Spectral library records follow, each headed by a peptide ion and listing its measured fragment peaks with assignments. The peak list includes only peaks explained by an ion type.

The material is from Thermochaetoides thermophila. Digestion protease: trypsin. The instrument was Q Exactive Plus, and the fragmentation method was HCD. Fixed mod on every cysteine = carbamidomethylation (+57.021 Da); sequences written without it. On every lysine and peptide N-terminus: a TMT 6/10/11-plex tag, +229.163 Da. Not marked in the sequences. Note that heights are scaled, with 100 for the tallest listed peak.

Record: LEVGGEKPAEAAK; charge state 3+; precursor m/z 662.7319
* 230.1695=86 "intact tag"
* 315.2587=13 "a1"
* 343.2531=31 "b1"
* 376.2745=20 "y1"
* 444.3000=6 "a2"
* 447.3122=17 "y2"
* 472.2955=42 "b2"
* 518.3483=32 "y3"
* 571.3637=20 "b3"
* 586.3570=74 "b7^2+"
* 628.3848=9 "b4"
* 634.8844=6 "b8^2+"
* 647.3915=19 "y4"
* 656.7280=19 "p-18^3+"
* 670.3995=19 "b9^2+"
* 679.9075=10 "y9^2+"
* 680.4053=11 "y9^2+ isotope"
* 685.4060=7 "b5"
* 708.4152=44 "y10^2+"
* 718.4302=13 "y5"
* 734.9238=39 "b10^2+"
* 757.9500=36 "y11^2+"
* 770.4422=16 "b11^2+"
* 786.4535=10 "a6"
* 805.9598=15 "b12^2+"
* 813.4592=7 "y12-18^2+"
* 814.4511=32 "b6"
* 815.4800=100 "y6"
* 822.4716=51 "y12^2+"
* 1171.7053=7 "b7"
Assignment confidence: 0.99

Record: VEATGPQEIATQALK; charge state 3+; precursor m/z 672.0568
* 230.1696=37 "intact tag"
* 283.1388=12 "int(GPQ)"
* 355.1598=13 "int(PQE)"
* 376.2746=100 "y1"
* 489.3587=87 "y2"
* 529.3157=14 "b3"
* 560.3973=47 "y3"
* 630.3651=33 "b4"
* 687.3860=62 "b5"
* 688.4566=15 "y4"
* 789.5023=28 "y5"
* 842.5323=8 "y6-18"
* 843.5334=8 "y6-18 isotope"
* 860.5405=16 "y6"
* 912.4979=12 "b7"
* 1041.5388=32 "b8"
Assignment confidence: 0.99

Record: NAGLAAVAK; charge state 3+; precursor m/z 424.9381
* 143.1175=9 "int(GL-28)"
* 171.1127=4 "int(GL)"
* 230.1695=28 "intact tag"
* 344.2129=4 "b1"
* 376.2744=67 "y1"
* 415.2487=8 "b2"
* 447.3115=100 "y2"
* 472.2703=50 "b3"
* 546.3802=26 "y3"
* 557.3610=16 "a4"
* 585.3550=67 "b4"
* 617.4166=15 "y4"
* 628.3959=5 "a5"
* 656.3919=67 "b5"
* 688.4561=3 "y5"
* 699.4366=4 "a6"
* 727.4289=39 "b6"
Assignment confidence: 0.99

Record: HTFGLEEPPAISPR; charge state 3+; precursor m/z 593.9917
* 102.0547=6 "immonium E"
* 110.0711=9 "immonium H"
* 120.0805=22 "immonium F"
* 169.0969=5 "int(PA)"
* 175.1184=5 "y1"
* 227.1021=4 "int(EP)"
* 230.1696=19 "intact tag"
* 255.1445=7 "y2-17"
* 259.0922=5 "int(EE)"
* 272.1714=6 "y2"
* 320.6915=30 "y6^2+"
* 336.6863=25 "b4^2+"
* 359.2025=10 "y3"
* 367.2281=15 "b1"
* 369.2177=49 "y7^2+"
* 379.2304=19 "int(PPAI)"
* 393.2285=10 "b5^2+"
* 457.7498=17 "b6^2+"
* 468.2761=15 "b2"
* 472.2874=10 "y4"
* 543.3239=17 "y5"
* 615.3439=15 "b3"
* 640.3768=88 "y6"
* 672.3657=59 "b4"
* 720.4050=5 "y7-17"
* 737.4295=100 "y7"
* 757.4540=12 "a5"
* 785.4498=29 "b5"
* 848.4608=7 "y8-18"
* 866.4744=14 "y8"
* 886.5003=5 "a6"
* 914.4929=28 "b6"
* 995.5152=11 "y9"
* 1015.5389=9 "a7"
* 1043.5347=27 "b7"
Assignment confidence: 0.99

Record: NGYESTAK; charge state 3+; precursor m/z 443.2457
* 102.0548=8 "immonium E"
* 145.0966=3 "int(TA-28)"
* 173.0915=4 "int(TA)"
* 199.0709=6 "int(ES-18)"
* 217.0813=3 "int(ES)"
* 230.1696=30 "intact tag"
* 376.2746=76 "y1"
* 447.3116=100 "y2"
* 530.3475=5 "y3-18"
* 536.3007=7 "a3"
* 547.2701=20 "b3-17"
* 548.3594=71 "y3"
* 564.2968=27 "b3"
* 617.3782=5 "y4-18"
* 635.3915=56 "y4"
* 665.3445=4 "a4"
* 676.3135=10 "b4-17"
* 693.3394=7 "b4"
* 746.4231=6 "y5-18"
* 764.4337=18 "y5"
Assignment confidence: 0.99

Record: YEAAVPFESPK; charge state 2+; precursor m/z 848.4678
* 120.0804=3 "immonium F"
* 136.0752=3 "immonium Y"
* 230.1696=33 "intact tag"
* 365.2378=5 "a1"
* 376.2748=11 "y1"
* 393.2326=11 "b1"
* 461.2030=2 "int(PFES)"
* 473.3271=47 "y2"
* 494.2804=4 "a2"
* 522.2726=17 "b2"
* 560.3596=21 "y3"
* 565.3188=3 "a3"
* 593.3123=21 "b3"
* 636.3544=7 "a4"
* 664.3491=78 "b4"
* 689.4028=10 "y4"
* 735.4235=12 "a5"
* 763.4175=76 "b5"
* 836.4719=5 "y5"
* 839.4650=6 "p-18^2+"
* 915.5144=4 "y6-18"
* 933.5231=100 "y6"
* 1032.5940=10 "y7"
* 1103.6289=8 "y8"
* 1108.5856=3 "a8"
* 1136.5793=8 "b8"
* 1174.6633=7 "y9"
* 1223.6106=5 "b9"
* 1303.7175=4 "y10"
* 1304.7139=4 "y10 isotope"
Assignment confidence: 0.99